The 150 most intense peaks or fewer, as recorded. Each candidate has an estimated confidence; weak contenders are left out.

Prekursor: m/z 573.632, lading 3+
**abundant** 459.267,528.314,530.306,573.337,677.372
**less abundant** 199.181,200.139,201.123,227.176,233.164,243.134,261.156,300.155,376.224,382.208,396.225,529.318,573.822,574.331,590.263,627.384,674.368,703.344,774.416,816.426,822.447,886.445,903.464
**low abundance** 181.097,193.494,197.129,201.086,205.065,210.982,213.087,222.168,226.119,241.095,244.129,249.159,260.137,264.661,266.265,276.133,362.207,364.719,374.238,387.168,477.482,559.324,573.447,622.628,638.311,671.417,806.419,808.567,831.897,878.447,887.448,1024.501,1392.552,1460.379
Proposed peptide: M(+15.99)GSIQGLIEM(+15.99)VPGLNK
Assignment confidence: confident
Lower-ranked matches: none close
PTMs: oxidation on M1 and oxidation on M10
Molecular formula: C73H127N19O24S2
Calculated monoisotopic mass: 1717.8743 Da
Bonds covered: 9 of 15
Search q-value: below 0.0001
Taxon: Chlorobaculum tepidum
Measured neutral mass: 1717.874 Da
Residues whose order the peaks leave open: M1-G2, S3-G6, P12-G13, N15-K16
Fragment matches: [(205.07, "b2"), (244.13, "y2-NH3"), (261.16, "y2"), (264.66, "y5(2+)"), (374.24, "y3"), (382.21, "int. PGLN"), (387.17, "b4-H2O"), (528.31, "y5"), (529.32, "y5 M+1"), (590.26, "b6"), (627.38, "y6"), (703.34, "b7"), (774.42, "y7"), (816.43, "b8"), (886.45, "y8-NH3"), (887.45, "y8-NH3 M+1"), (903.46, "y8")]
Likely also present: FWHTGTIAEFAGNIR (3+, m/z 573.96): y4 459.27, y5 530.31, y6 677.37, y7 806.42

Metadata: The biological source of the sample is Chlorobaculum tepidum TLS. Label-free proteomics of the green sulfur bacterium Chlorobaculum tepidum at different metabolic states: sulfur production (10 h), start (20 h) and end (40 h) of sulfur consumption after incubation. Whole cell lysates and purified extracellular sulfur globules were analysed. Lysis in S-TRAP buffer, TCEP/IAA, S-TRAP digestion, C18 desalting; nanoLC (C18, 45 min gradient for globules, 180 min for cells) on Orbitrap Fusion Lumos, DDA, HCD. The sample: material: whole cell lysate; time: 40 hours post incubation. The protein sample was treated with trypsin for digestion. Frag. method: HCD.